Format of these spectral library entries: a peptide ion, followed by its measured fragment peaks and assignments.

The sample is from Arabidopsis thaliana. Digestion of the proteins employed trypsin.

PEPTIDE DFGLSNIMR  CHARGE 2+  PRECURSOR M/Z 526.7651
{143.118, 0.158} (internal-GL-CO);
{158.092, 0.011} (y(1)-NH3);
{171.113, 0.039} (internal-GL);
{172.077, 0.015};
{175.106, 0.167};
{190.087, 0.020};
{199.180, 0.012};
{200.139, 0.035};
{201.123, 0.012} (internal-LS);
{202.083, 0.019} (internal-SN);
{216.805, 0.012};
{217.097, 0.043};
{219.404, 0.013};
{227.176, 0.014};
{233.166, 0.012};
{235.108, 0.777} (a(2));
{249.124, 0.022};
{263.101, 0.233} (b(2));
{267.115, 0.018};
{289.133, 0.019} (y(2)-NH3);
{294.182, 0.036};
{306.159, 0.050} (y(2));
{315.167, 0.025} (internal-LSN);
{320.125, 0.214} (b(3));
{372.189, 0.014} (internal-GLSN);
{388.698, 0.028};
{419.243, 0.031} (y(3));
{474.243, 0.025};
{477.128, 0.036};
{485.269, 0.023};
{508.836, 0.015};
{533.289, 0.102} (y(4));
{564.312, 0.023};
{620.319, 0.577} (y(5));
{653.331, 0.024};
{679.339, 0.024};
{733.403, 0.131} (y(6));
{755.390, 0.018};
{776.395, 0.040};
{790.425, 1.000} (y(7));
{823.474, 0.027};
{883.389, 0.103};
{903.871, 0.025};
{947.468, 0.036}
Reliability: 99%

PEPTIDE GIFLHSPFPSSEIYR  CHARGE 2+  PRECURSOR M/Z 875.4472
{143.117, 0.026} (a(2));
{171.112, 0.029} (b(2));
{175.118, 0.054} (y(1));
{199.179, 0.032};
{212.102, 0.032};
{225.097, 0.113} (internal-HS);
{227.175, 0.030};
{251.148, 0.038} (internal-LH);
{273.159, 0.037};
{318.180, 0.214} (b(3));
{338.180, 0.034} (y(2));
{398.214, 0.024} (internal-FLH);
{416.753, 0.047};
{431.262, 0.029} (b(4));
{451.265, 0.027} (y(3));
{455.235, 0.022};
{523.299, 0.022};
{540.326, 0.104} (a(5));
{542.264, 0.028};
{568.321, 0.159} (b(5));
{593.412, 0.034};
{610.332, 0.038};
{621.404, 0.096};
{627.360, 0.069} (a(6));
{637.343, 0.039} (b(6)-H2O);
{651.312, 0.140} (y(11)-H2O++);
{655.352, 0.196} (b(6));
{660.318, 0.116} (y(11)++);
{687.346, 0.069};
{726.353, 0.029};
{751.342, 0.107};
{758.402, 0.034};
{781.385, 0.025} (y(13)-H2O++);
{790.895, 0.035};
{813.387, 0.033};
{816.385, 0.024};
{836.483, 0.027};
{851.418, 0.147} (y(7));
{866.443, 0.209} (precursor-H2O++);
{880.382, 0.037};
{894.456, 0.042};
{912.451, 0.041};
{932.470, 0.047};
{942.456, 0.027};
{951.517, 0.067};
{963.450, 0.040};
{983.488, 0.043};
{998.489, 0.038} (y(8));
{1009.024, 0.085};
{1027.454, 0.063};
{1045.562, 0.058};
{1078.527, 0.029};
{1084.530, 0.023};
{1095.541, 1.000} (y(9));
{1112.532, 0.125};
{1164.551, 0.043};
{1182.573, 0.782} (y(10));
{1201.677, 0.066};
{1207.783, 0.104};
{1225.609, 0.029};
{1282.637, 0.114};
{1301.609, 0.064} (y(11)-H2O);
{1319.630, 0.379} (y(11));
{1432.716, 0.042} (y(12))
Reliability: 99%